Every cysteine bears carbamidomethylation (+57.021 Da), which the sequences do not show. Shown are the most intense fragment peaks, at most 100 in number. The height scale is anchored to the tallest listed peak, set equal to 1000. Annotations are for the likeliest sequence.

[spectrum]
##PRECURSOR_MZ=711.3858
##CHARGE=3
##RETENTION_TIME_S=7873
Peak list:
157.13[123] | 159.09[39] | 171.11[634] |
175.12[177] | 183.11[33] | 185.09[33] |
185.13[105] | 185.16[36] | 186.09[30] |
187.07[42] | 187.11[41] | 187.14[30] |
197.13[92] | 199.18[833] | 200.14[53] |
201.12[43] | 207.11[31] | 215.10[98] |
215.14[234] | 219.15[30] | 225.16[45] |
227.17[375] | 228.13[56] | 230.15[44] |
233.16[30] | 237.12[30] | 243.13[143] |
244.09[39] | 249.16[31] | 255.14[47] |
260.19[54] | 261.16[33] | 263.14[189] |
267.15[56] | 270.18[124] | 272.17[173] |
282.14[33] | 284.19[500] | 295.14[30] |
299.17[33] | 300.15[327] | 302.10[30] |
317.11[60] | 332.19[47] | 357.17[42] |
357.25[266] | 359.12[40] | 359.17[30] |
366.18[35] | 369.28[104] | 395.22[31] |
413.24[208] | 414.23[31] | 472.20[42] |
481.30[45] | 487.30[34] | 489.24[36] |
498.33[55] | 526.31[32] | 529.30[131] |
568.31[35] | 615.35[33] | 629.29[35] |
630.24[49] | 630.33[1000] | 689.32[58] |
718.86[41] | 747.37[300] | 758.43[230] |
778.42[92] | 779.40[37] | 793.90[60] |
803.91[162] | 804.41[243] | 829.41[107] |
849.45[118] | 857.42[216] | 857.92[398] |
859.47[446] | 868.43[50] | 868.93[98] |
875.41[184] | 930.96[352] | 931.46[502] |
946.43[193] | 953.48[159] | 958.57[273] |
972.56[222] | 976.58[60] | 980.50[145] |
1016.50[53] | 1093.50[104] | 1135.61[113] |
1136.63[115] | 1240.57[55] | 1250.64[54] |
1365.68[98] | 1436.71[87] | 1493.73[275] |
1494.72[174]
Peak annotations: 171.11 is internal LG, 175.12 is y1, 187.07 is internal AD, 187.14 is internal LT-CO, 197.13 is internal LT-H2O, 199.18 is a2, 215.14 is internal LT, 227.17 is b2, 230.15 is internal TK, 243.13 is internal LE, 244.09 is internal GAD, 255.14 is y2-NH3, 267.15 is y4²⁺, 272.17 is y2, 282.14 is internal GLE-H2O, 284.19 is b3, 300.15 is internal GLE, 302.10 is internal ADD, 357.17 is internal IGAD, 359.12 is internal GADD, 359.17 is internal PFN, 413.24 is internal LGLE, 498.33 is a5, 526.31 is b5, 568.31 is y9²⁺, 630.33 is y5, 718.86 is y12²⁺, 747.37 is y13²⁺, 758.43 is y6, 803.91 is y14²⁺, 804.41 is y14²⁺+i, 859.47 is y7, 868.43 is y15²⁺, 868.93 is y15²⁺+i, 953.48 is y17²⁺, 972.56 is y8, 1135.61 is y9, 1250.64 is y10, 1365.68 is y11, 1436.71 is y12, 1493.73 is y13
Top hit: ILGLEIGADDYLTKPFNPR
Chance of being right: 99%
Modified residues: none | Precursor error: +2.0 ppm | Matched intensity: 58% | Bond coverage: 16 of 18 | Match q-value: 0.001 | Stretches of unproven order: F16-N17

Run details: Cleaved with trypsin. MS instrument: Q Exactive.